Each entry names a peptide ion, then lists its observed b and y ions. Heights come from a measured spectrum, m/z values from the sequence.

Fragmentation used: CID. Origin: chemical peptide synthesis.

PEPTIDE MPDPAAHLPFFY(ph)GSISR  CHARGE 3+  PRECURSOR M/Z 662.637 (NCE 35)
229.101 : 6% [b2]; 260.148 : 5% [y5++]
262.151 : 6% [y2]; 344.127 : 13% [b3]
360.660 : 8% [b7++]; 375.235 : 9% [y3]
417.202 : 7% [b8++]; 441.180 : 7% [b4]
455.197 : 8% [y7++]; 462.267 : 9% [y4]
465.729 : 8% [b9++]; 512.217 : 6% [b5]
519.289 : 18% [y5]; 528.731 : 9% [y8++]
539.263 : 14% [b10++]; 577.258 : 95% [y9++]
583.254 : 12% [b6]; 612.797 : 11% [b11++]
633.800 : 30% [y10++]; 702.329 : 10% [y11++]
720.313 : 15% [b7]; 734.312 : 14% [b12++]
737.848 : 7% [y12++]; 762.318 : 18% [y6]
773.366 : 7% [y13++]; 806.339 : 29% [b14++]
821.893 : 74% [y14++]; 833.397 : 30% [b8]
862.881 : 36% [b15++]; 906.397 : 8% [b16++]
909.387 : 15% [y7]; 927.932 : 100% [y16++]
930.450 : 6% [b9]; 1056.455 : 6% [y8]
1077.519 : 4% [b10]; 1153.508 : 12% [y9]
1266.592 : 2% [y10]

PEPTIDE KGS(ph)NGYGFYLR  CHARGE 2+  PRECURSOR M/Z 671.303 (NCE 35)
288.203 : 20% [y2]; 344.129 : 7% [b6++]
353.122 : 14% [b3]; 372.639 : 5% [b7++]
438.224 : 8% [y7++]; 446.173 : 8% [b8++]
451.266 : 44% [y3]; 467.165 : 5% [b4]
495.246 : 3% [y8++]; 524.186 : 46% [b5]
527.705 : 10% [b9++]; 578.745 : 11% [y9++]
584.247 : 12% [b10++]; 598.335 : 53% [y4]
607.255 : 50% [y10++]; 655.356 : 99% [y5]
687.250 : 6% [b6]; 818.420 : 38% [y6]
875.441 : 54% [y7]; 891.340 : 35% [b8]
989.484 : 100% [y8]; 1054.403 : 17% [b9]
1156.482 : 25% [y9]; 1167.487 : 22% [b10]
1213.504 : 22% [y10]

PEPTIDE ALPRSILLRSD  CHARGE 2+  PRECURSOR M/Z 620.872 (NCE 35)
185.128 : 2% [b2]; 221.077 : 4% [y2]
358.719 : 1% [y6++]; 376.245 : 2% [b7++]
377.178 : 6% [y3]; 432.787 : 1% [b8++]
438.282 : 10% [b4]; 480.285 : 3% [y8++]
490.262 : 13% [y4]; 510.837 : 100% [b9++]
525.314 : 5% [b5]; 528.812 : 48% [y9++]
554.353 : 53% [b10++]; 585.354 : 8% [y10++]
603.346 : 19% [y5]; 638.398 : 6% [b6]
716.430 : 9% [y6]; 751.482 : 23% [b7]
803.462 : 32% [y7]; 864.567 : 27% [b8]

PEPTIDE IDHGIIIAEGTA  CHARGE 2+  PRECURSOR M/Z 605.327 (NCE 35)
191.103 : 3% [y2]; 229.118 : 2% [b2]
248.124 : 7% [y3]; 366.177 : 2% [b3]
377.167 : 18% [y4]; 423.199 : 2% [b4]
448.204 : 32% [y5]; 481.769 : 16% [b9++]
491.272 : 9% [y10++]; 510.280 : 10% [b10++]
536.283 : 18% [b5]; 548.785 : 13% [y11++]
561.288 : 100% [y6]; 649.367 : 27% [b6]
674.372 : 12% [y7]; 762.451 : 64% [b7]
833.488 : 40% [b8]; 844.477 : 1% [y9]
962.531 : 40% [b9]; 981.536 : 2% [y10]
1019.552 : 18% [b10]